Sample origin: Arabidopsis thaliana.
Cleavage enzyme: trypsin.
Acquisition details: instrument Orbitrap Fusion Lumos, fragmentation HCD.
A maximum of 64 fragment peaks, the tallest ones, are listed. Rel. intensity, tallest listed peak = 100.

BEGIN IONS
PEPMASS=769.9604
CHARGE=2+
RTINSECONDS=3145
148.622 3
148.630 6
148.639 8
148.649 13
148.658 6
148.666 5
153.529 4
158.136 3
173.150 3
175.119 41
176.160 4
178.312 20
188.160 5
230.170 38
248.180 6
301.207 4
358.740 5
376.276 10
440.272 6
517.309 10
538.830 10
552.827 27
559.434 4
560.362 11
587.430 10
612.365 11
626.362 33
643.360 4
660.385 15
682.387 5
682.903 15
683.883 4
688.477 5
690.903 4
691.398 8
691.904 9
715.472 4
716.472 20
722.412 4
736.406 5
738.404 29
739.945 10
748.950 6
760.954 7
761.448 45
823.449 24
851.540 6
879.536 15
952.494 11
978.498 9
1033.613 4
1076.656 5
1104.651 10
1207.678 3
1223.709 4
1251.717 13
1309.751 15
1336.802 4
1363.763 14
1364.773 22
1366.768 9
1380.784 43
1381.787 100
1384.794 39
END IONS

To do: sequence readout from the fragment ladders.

The precursor appears at m/z 769.9604 with charge 2+; its neutral mass is 1537.906 Da.

y series, read from the C-terminus, starting from water plus a proton (19.018):
y1 175.119: +156.101 = R
y 660.385: +485.266 = residues left unassigned
y 823.449: +163.064 = Y
y 952.494: +129.045 = E
Last y -> MH+ (whole peptide): 586.42 = K(+229.16) with the terminal +229.16

b series | from N-terminus | start H+ (1.007):
b1 587.430: +586.423 = K(+229.16) with the terminal +229.16
b2 716.472: +129.042 = E
b3 879.536: +163.064 = Y
b5 1033.613: +154.077 = a gap that could be G + P
b6 1104.651: +71.038 = A
b7 1251.717: +147.066 = F
Gap between the last b ion and the whole peptide (MH+, less water): 269.19 = a gap that could be L/I + R

Given the precursor mass, the b ion at 1251.717 and the y ion at 175.119 break bonds that are 113.08 apart: L/I

Partial sequence: (+229.16)-K(+229.16)EY<gap 154.077>AFLR. L stands for leucine or isoleucine, which have the same mass.

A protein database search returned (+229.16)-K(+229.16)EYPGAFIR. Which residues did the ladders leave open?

The gap of 154.077 is PG, calculated 154.074.
The whole peptide comes to 1537.902 Da, against 1537.906 measured.

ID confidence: 99%
Matched peaks: 761.448 is prec-NH3^2+, 175.119 is y1, 230.170 is cleaved tag, 626.362 is b7^2+, 552.827 is b6^2+, 823.449 is y7, 716.472 is b2, 682.903 is b8^2+, 879.536 is b3, 660.385 is y6, 1251.717 is b7, 952.494 is y8, 1104.651 is b6, 587.430 is b1, 517.309 is b5^2+, 760.954 is prec-H2O^2+, 851.540 is a3, 1076.656 is a6, 688.477 is a2, 559.434 is a1, 1033.613 is b5, 643.360 is y6-NH3